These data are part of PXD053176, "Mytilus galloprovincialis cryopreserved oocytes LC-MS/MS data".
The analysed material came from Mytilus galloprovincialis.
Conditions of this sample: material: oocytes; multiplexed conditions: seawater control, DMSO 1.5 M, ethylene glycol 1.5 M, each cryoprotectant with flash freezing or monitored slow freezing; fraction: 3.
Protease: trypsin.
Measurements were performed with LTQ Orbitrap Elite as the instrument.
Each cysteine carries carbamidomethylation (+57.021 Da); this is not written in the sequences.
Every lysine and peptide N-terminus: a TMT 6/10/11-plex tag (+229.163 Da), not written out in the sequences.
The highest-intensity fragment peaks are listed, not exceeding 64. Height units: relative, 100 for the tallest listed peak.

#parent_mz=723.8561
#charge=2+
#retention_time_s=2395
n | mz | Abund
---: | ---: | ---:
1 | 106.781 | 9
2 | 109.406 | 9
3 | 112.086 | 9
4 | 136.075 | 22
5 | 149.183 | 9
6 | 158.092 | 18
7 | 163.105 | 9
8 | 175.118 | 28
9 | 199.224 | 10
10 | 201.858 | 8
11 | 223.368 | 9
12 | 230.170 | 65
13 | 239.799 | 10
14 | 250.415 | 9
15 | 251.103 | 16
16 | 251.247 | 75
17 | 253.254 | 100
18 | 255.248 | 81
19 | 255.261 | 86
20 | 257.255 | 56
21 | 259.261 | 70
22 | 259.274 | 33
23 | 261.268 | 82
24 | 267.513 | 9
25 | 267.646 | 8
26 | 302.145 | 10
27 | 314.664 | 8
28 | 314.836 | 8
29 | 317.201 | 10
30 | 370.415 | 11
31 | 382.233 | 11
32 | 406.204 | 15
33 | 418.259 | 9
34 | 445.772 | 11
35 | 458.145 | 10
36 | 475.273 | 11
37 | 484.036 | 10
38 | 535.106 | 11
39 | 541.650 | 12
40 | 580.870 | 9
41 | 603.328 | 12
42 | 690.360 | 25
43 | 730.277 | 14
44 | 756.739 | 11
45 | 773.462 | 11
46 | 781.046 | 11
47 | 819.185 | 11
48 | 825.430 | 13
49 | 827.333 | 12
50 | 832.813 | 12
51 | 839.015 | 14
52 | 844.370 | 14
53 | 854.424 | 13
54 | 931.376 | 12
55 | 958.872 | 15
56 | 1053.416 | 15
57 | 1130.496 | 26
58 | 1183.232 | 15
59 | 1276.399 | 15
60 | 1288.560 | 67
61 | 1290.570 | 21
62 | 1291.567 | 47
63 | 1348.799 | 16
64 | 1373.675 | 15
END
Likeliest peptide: SGTQSYSTSSGR
Certainty: fairly high, 90%
Modifications: only the fixed ones | Error: +1.9 ppm | Intensity explained: 18% | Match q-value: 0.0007 | From protein: RRM domain-containing protein (MGAL_10B088761, A0A8B6H7K9) | Neutral mass: 1445.698 Da
Peak identities: [(175.118, "y1"), (406.204, "y4"), (844.370, "y8"), (1130.496, "y11"), (317.201, "b1"), (475.273, "b3"), (603.328, "b4"), (690.360, "b5"), (158.092, "y1-NH3"), (302.145, "y3-NH3"), (112.086, "immonium R-NH3"), (136.075, "immonium Y"), (230.170, "tag ion")]